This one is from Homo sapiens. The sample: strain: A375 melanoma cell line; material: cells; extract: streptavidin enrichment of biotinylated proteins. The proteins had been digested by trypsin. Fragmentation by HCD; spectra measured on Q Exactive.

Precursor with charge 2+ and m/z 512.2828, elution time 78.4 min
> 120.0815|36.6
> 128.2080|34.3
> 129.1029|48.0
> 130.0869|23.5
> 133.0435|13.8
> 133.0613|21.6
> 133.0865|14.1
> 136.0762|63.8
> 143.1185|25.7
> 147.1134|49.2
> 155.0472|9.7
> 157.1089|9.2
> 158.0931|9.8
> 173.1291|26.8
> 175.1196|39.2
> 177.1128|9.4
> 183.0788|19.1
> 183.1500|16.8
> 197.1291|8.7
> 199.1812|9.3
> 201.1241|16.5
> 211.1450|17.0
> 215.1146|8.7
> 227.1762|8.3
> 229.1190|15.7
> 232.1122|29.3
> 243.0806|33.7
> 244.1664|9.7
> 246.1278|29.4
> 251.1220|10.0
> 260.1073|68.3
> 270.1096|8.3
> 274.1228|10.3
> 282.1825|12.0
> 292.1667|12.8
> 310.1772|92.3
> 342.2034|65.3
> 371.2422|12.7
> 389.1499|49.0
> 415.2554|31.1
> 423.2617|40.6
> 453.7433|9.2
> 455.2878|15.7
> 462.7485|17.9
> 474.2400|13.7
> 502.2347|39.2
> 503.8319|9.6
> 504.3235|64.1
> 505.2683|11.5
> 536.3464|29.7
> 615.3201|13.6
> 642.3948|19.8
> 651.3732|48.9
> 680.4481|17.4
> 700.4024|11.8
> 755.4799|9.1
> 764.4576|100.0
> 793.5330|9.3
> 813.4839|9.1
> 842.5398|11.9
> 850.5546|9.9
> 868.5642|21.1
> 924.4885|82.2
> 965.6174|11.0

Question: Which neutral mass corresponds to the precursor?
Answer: It is 1022.551 Da, since (m/z − 1.00728) × 2 gives that value.

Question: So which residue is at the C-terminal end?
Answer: Residue: lysine (K).

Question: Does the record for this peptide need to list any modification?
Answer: Yes, the peptide bears carbamidomethylation on C2.

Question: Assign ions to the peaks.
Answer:
- 764.4576: y6
- 310.1772: y2
- 924.4885: y7
- 260.1073: b2
- 342.2034: internal-LDI
- 136.0762: immonium Y
- 147.1134: y1
- 389.1499: internal-C(+57.02)LD
- 651.3732: y5
- 129.1029: y1-H2O
- 423.2617: y3
- 502.2347: internal-C(+57.02)LDI
- 536.3464: y4
- 232.1122: a2
- 130.0869: y1-NH3
- 462.7485: y7²⁺
- 455.2878: internal-LDII
- 133.0435: immonium C(cam)
- 292.1667: y2-H2O
- 505.2683: internal-DIIY
- 453.7433: y7-H2O²⁺

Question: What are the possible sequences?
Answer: VC(+57.02)LDIIYK (near certain)

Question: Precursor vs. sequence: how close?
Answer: Computed m/z 512.2808, giving +3.9 ppm error.

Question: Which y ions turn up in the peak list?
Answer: y1, y2, y3, y4, y5, y6 and y7.

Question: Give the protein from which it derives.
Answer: DNA-dependent protein kinase catalytic subunit (PRKDC, P78527), residues 2434 to 2441.